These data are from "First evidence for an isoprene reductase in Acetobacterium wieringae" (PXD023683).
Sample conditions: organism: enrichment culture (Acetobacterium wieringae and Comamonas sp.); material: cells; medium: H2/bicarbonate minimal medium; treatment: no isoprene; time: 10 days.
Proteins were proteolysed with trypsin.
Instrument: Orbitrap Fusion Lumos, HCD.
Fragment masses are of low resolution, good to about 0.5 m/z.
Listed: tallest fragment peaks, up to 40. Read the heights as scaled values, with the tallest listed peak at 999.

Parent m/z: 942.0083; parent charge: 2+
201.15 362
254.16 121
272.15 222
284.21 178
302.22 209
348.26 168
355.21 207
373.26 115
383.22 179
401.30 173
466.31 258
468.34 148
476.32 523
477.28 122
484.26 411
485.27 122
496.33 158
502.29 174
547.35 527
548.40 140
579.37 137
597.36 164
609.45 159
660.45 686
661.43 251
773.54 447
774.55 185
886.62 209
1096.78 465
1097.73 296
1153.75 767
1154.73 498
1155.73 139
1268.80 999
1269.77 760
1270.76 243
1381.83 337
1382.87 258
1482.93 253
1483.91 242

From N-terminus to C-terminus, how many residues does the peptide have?
Residue count: 20.

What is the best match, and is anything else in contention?
EAAETIDGPLLILAGAGSGK
Reliability: confident

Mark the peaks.
201.15 [b2], 254.16 [b3-H2O], 272.15 [b3], 348.26 [y4], 373.26 [a4], 383.22 [b4-H2O], 401.30 [b4 or y5-H2O], 476.32 [y6], 477.28 [y6 13C], 484.26 [b5-H2O], 485.27 [b5-H2O 13C], 502.29 [b5], 547.35 [y7], 548.40 [y7 13C], 597.36 [b6-H2O], 660.45 [y8], 661.43 [y8 13C], 773.54 [y9], 774.55 [y9 13C], 886.62 [y10], 1096.78 [y12], 1097.73 [y12 13C], 1153.75 [y13], 1154.73 [y13 13C], 1268.80 [y14], 1269.77 [y14 13C], 1381.83 [y15], 1382.87 [y15 13C], 1482.93 [y16], 1483.91 [y16 13C]

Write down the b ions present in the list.
b2, b3 and b5.